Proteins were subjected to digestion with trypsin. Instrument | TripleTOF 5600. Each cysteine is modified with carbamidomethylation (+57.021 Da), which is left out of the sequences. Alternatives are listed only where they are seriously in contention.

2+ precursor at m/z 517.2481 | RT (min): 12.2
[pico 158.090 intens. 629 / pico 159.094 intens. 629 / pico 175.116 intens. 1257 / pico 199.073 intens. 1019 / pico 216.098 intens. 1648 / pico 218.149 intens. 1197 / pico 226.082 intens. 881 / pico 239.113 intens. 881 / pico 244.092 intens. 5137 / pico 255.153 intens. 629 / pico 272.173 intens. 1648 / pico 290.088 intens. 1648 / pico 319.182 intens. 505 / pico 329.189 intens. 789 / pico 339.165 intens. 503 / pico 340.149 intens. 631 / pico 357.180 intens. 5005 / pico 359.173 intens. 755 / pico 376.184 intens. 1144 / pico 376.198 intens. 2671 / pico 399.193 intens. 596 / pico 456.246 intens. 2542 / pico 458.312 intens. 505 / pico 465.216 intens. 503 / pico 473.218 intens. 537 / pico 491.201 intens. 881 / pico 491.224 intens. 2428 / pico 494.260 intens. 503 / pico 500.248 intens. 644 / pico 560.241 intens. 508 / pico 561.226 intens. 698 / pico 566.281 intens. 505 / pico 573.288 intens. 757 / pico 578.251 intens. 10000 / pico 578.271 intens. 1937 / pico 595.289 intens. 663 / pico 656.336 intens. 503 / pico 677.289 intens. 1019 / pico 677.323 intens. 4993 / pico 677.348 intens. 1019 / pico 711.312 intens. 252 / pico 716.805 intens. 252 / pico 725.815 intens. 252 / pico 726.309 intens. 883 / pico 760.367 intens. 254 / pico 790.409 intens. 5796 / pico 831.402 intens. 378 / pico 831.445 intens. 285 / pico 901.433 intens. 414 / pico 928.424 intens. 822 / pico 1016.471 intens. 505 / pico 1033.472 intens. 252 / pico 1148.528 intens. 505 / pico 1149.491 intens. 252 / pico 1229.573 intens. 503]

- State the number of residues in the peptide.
  Number of residues: 10.

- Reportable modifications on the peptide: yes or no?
  Nope.

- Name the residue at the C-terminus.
  Arginine (R)

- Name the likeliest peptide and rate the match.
  NELVSDGSGR
Certainty: 0.99
Alternative assignments: none

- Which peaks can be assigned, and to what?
  - 175.116: y_1
- 376.198: y_4
- 491.224: y_5
- 578.251: y_6
- 677.323: y_7
- 339.165: y_7++
- 790.409: y_8
- 244.092: b_2
- 357.180: b_3
- 456.246: b_4
- 158.090: y_1-NH3
- 359.173: y_4-NH3
- 473.218: y_5-H2O
- 560.241: y_6-H2O
- 561.226: y_6-NH3
- 901.433: y_9-H2O
- 226.082: b_2-H2O
- 340.149: b_3-NH3
- 216.098: a_2

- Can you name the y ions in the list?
  y1, y4, y5, y6, y7 and y8.